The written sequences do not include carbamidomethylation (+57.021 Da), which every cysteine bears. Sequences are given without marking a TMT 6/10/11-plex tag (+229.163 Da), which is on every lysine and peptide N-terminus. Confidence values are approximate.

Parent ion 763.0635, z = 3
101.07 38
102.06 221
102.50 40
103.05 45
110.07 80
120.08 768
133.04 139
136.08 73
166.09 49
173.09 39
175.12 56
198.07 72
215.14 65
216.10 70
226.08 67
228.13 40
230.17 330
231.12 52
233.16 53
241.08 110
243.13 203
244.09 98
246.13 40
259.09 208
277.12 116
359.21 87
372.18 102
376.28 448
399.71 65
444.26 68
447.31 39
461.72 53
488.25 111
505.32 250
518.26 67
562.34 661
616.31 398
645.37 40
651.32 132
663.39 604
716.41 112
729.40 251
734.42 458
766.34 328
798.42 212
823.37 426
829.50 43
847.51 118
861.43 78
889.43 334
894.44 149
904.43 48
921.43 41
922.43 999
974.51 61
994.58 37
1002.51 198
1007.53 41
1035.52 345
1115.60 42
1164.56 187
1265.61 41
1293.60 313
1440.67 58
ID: EEYN(deam)GVIEEFLATGEK
Probability correct: 99%
Chemical formula: C97[13C]8H161N19[15N]2O35; Monoisotopic mass: 2286.1673 Da; Mass error: +0.6 ppm; From protein: Aminopeptidase B (RNPEP, Q9H4A4); Order taken from the database: none
What each peak is: 922.43 (b6); 120.08 (imm. F); 562.34 (y3); 663.39 (y4); 734.42 (y5); 376.28 (y1); 823.37 (b5); 1035.52 (b7); 230.17 (cleaved tag); 766.34 (b4); 1293.60 (b9); 505.32 (y2); 102.06 (imm. E); 259.09 (internal EE); 243.13 (internal IE); 1164.56 (b8); 894.44 (a6); 651.32 (b3); 847.51 (y6); 277.12 (internal EF); 716.41 (y5-H2O); 488.25 (b2); 241.08 (internal EE-H2O); 372.18 (internal IEE); 359.21 (b1); 136.08 (imm. Y); 215.14 (internal IE-CO); 1440.67 (b10); 904.43 (b6-H2O); 829.50 (y6-H2O); 1007.53 (a7); 1265.61 (a9); 645.37 (y4-H2O); 173.09 (internal AT); 994.58 (y7)

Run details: Species of origin: Homo sapiens. Sample conditions: run type: fraction series; material: synovial tissue; mixed groups: rheumatoid arthritis pools and osteoarthritis pools; extract: high pH reversed-phase peptide fraction. The protease here was trypsin. Which instrument and fragmentation? Q Exactive and HCD.